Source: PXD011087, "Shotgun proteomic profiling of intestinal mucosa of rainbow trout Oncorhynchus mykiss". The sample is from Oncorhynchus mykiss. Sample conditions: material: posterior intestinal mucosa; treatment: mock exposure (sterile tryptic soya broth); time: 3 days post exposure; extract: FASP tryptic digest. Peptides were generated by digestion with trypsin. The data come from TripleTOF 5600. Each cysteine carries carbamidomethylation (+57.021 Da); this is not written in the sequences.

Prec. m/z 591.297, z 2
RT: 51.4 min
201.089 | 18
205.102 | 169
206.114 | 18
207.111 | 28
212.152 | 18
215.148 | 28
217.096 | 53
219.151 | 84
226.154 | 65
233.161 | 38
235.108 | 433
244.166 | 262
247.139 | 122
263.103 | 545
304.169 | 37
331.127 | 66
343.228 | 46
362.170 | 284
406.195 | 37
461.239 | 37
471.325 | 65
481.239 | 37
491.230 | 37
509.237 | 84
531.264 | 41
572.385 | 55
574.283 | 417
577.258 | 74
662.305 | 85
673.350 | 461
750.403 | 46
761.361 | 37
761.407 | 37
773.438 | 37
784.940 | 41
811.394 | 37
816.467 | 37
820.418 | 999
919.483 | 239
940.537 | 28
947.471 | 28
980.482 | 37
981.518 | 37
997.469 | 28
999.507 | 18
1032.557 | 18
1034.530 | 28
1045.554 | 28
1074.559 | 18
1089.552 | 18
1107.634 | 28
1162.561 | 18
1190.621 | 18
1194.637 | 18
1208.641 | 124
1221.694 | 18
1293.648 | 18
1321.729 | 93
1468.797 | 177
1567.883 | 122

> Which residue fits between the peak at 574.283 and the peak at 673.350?
The spacing of 99.067 matches valine (V), whose residue mass is 99.068.

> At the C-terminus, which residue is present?
Lysine, K.

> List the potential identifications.
DFVFVSQDPK
Reliability: very strong

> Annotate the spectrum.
[(226.154, "y2-18"), (235.108, "a2"), (244.166, "y2"), (263.103, "b2"), (331.127, "internal-SQD"), (362.170, "b3"), (491.230, "b4-18"), (509.237, "b4"), (574.283, "y5"), (673.350, "y6"), (820.418, "y7"), (919.483, "y8")]

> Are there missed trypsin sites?
None.

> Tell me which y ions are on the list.
y2, y5, y6, y7 and y8.